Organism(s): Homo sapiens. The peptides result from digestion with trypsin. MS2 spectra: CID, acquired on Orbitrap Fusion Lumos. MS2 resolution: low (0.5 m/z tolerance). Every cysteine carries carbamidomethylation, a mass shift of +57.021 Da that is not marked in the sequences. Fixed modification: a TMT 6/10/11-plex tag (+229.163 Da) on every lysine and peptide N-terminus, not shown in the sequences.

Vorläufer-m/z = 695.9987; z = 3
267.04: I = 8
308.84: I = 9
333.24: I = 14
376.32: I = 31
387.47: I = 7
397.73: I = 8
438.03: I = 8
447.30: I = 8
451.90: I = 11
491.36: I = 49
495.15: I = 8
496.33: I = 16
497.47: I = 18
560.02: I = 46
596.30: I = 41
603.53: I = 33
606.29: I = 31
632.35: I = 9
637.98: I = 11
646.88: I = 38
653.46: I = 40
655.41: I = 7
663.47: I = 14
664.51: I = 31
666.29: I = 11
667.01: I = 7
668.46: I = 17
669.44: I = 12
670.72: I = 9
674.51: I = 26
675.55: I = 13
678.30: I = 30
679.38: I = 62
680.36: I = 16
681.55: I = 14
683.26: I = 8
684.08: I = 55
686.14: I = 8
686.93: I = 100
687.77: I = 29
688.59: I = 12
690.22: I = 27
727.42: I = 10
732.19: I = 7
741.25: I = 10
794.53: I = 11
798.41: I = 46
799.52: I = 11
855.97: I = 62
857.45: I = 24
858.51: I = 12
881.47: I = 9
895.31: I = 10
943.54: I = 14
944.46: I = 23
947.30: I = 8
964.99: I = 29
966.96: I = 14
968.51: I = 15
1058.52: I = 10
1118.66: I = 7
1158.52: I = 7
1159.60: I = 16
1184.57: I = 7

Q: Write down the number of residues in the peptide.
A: 14 residues in total.

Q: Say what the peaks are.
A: 376.32 y1+; 491.36 y2+; 606.29 y3+; 794.53 y5+; 397.73 y5++; 881.47 y6+; 968.51 y7+; 1184.57 y9+; 387.47 b4++; 451.90 b5++; 1118.66 b7+; 560.02 b7++; 603.53 b8++; 646.88 b9++; 741.25 b11++; 798.41 b12++; 855.97 b13++; 637.98 b9-H2O++; 690.22 precursor-H2O+++

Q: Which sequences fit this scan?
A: REEEESESSTSDDK
ID confidence: 99%

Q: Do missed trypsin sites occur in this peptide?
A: Missed cleavages: 1; C-terminal to R1.

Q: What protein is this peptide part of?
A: Transcription termination factor 4, mitochondrial (MTERF4, Q7Z6M4), residues 322 to 335.

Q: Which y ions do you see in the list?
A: y1, y2, y3, y5, y6, y7 and y9.